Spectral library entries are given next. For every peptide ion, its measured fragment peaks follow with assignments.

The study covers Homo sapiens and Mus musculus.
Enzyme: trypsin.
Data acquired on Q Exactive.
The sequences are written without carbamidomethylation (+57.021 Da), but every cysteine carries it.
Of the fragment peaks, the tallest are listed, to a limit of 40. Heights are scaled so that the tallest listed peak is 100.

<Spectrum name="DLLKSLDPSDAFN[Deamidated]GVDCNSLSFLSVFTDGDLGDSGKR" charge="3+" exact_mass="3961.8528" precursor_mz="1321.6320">
<productMz>342.2011 444.2469 447.2660 557.3286 590.3125 619.3157 652.4018 670.4146 727.3490 732.3973 785.4391 904.4485 1019.4716 1084.5455 1120.5211 1129.6018 1138.5378 1155.5852 1172.5491 1173.0360 1267.5884 1272.5942 1273.5973 1302.6556 1315.6281 1331.1157 1366.6582 1417.6813 1440.1595 1453.6869 1566.7717 1573.7904 1580.7123 1589.2269 1589.7208 1688.7998 1713.8434 1747.2911 1785.8374 1800.8756</productMz>
<I>16 14 46 22 11 15 13 18 14 39 99 63 25 16 47 15 10 13 25 14 100 10 27 24 10 13 34 18 15 78 31 11 13 30 83 12 20 23 15 34</I>
<label>"b3+" "int. KSLD" "y4+" "b5+" "" "y6+" "b6-H2O+" "b6+" "y14++" "y7+" "b7+" "y9+" "y10+" "b10+" "y11+" "" "" "b11+" "" "" "y12+" "" "y24++" "b12+" "prec-H2O+++" "y25++" "y13+" "b13+" "y27++" "y14+" "y15+" "" "y30-H2O++" "" "y30++" "b16+" "y16+" "y33++" "" "y17+"</label>
</Spectrum>
Confidence: confident, 99%